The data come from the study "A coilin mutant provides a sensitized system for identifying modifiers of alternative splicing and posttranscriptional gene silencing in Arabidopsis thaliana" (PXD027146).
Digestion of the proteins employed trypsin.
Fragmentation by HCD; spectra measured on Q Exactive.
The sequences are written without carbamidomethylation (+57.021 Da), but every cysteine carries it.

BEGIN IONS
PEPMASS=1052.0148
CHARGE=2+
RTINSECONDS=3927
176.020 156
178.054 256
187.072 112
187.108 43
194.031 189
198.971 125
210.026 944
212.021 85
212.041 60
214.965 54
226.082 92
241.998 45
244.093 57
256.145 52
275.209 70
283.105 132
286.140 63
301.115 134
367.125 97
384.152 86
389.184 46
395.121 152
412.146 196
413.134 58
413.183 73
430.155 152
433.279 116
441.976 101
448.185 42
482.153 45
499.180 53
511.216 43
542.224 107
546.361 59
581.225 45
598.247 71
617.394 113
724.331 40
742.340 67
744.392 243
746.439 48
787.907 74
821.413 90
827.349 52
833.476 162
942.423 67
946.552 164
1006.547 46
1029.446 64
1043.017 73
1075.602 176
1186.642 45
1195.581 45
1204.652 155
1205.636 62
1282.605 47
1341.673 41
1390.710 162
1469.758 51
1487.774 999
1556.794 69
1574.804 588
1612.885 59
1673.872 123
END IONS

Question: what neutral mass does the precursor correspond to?
2102.015 Da. Working: subtract the proton mass 1.00728 from the m/z, then multiply by 2.

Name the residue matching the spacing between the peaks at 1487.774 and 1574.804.
Gap of 87.030 observed, consistent with residue mass 87.032 for serine (S).

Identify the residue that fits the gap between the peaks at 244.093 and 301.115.
A gap of 57.022 fits glycine (G), residue mass 57.021.

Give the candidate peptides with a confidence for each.
ENGEVSPWEELSEALSAKK (99%)

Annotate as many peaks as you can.
1487.774 (y13) | 1574.804 (y14) | 744.392 (y13^2) | 412.146 (b4-H2O) | 1075.602 (y10) | 946.552 (y9) | 833.476 (y8) | 1390.710 (y12) | 1204.652 (y11) | 430.155 (b4) | 301.115 (b3) | 283.105 (b3-H2O) | 1673.872 (y15) | 433.279 (y4) | 617.394 (y6) | 187.072 (internal-GE) | 542.224 (internal-PWEE) | 226.082 (b2-H2O) | 787.907 (y14^2) | 1043.017 (parent-H2O^2) | 413.183 (internal-PWE) | 598.247 (b6-H2O) | 275.209 (y2) | 1556.794 (y14-H2O) | 742.340 (internal-PWEELS) | 286.140 (internal-GEV) | 546.361 (y5) | 413.134 (b4-NH3) | 244.093 (b2) | 1469.758 (y13-H2O) | 746.439 (y7) | 1186.642 (y11-H2O) | 511.216 (b5-H2O) | 187.108 (internal-VS)

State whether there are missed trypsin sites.
Count: 1. Location: after K18.